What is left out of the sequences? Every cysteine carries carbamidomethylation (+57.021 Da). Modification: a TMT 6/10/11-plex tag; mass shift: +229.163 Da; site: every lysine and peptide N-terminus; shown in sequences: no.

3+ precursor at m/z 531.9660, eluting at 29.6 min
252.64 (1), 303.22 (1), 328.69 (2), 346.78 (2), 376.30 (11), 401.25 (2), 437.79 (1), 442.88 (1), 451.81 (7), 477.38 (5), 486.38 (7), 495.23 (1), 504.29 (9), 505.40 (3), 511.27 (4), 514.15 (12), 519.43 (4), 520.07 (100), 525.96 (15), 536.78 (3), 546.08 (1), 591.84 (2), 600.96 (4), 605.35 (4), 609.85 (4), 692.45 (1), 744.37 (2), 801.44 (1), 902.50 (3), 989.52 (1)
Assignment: NVATEGTSTQK - 99%
Mods: only the fixed ones
Chemical formula: C61[13C]8H118N16[15N]2O24
Calculated monoisotopic mass: 1592.8775 Da
Precursor mass error: -0.9 ppm
Intensity explained: 37%
Backbone bonds with an ion: 7 of 10
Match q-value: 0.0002
Protein match: ATP-dependent RNA helicase DDX24 (DDX24, Q9GZR7)
Taxon: Homo sapiens
Stretches of unproven order: N1-A3, T4-E5
Peak identities: 525.96 p-H2O+++; 514.15 b3; 376.30 y1; 504.29 y2; 451.81 b7++; 605.35 y3; 600.96 b10-H2O++; 609.85 b10++; 902.50 b7; 536.78 b9-H2O++; 505.40 y2 M+1; 744.37 b5; 989.52 b8; 801.44 b6

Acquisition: Organism: Homo sapiens. Conditions of this sample: fraction: 17. Protein cleavage by trypsin. The instrument was Orbitrap Fusion Lumos, and the fragmentation method was CID. MS2 resolution: low (0.5 m/z tolerance).